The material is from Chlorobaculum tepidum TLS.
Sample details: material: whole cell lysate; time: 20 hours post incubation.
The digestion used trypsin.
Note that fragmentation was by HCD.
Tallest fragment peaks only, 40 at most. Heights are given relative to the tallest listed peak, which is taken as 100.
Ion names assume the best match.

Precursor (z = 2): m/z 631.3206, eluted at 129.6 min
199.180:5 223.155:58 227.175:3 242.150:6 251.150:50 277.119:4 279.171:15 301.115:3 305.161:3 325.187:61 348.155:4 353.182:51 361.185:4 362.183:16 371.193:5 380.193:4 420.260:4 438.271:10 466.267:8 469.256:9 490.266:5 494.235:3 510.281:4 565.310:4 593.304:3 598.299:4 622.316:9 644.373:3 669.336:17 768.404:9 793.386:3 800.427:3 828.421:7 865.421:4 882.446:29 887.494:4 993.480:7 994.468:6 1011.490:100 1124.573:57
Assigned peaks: 469.256 [y3 +FFR], 598.299 [y4 +E], 669.336 [y5 +A], 768.404 [y6 +V], 882.446 [y7 +N], 1011.490 [y8 +E], 1124.573 [y9 +L], 251.150 [b2 +HL], 380.193 [b3 +E], 494.235 [b4 +N], 593.304 [b5 +V], 793.386 [b7 +AE], 305.161 [y2-NH3], 865.421 [y7-NH3], 993.480 [y8-H2O], 994.468 [y8-NH3], 362.183 [b3-H2O], 223.155 [a2], 565.310 [a5], 622.316 [precursor-H2O^2+], 277.119 [internal EF], 348.155 [internal AEF]
Putative peptide: HLENVAEFFR (0.99)
Mods: none | Molecular formula: C58H84N16O16 | Share of listed intensity explained: 67% | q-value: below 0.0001 | Protein match: Alcohol dehydrogenase, iron-containing (CT1152, Q8KDA2) | Protein positions: 74-83 | Taxon: Chlorobaculum tepidum | Measured neutral mass: 1260.627 Da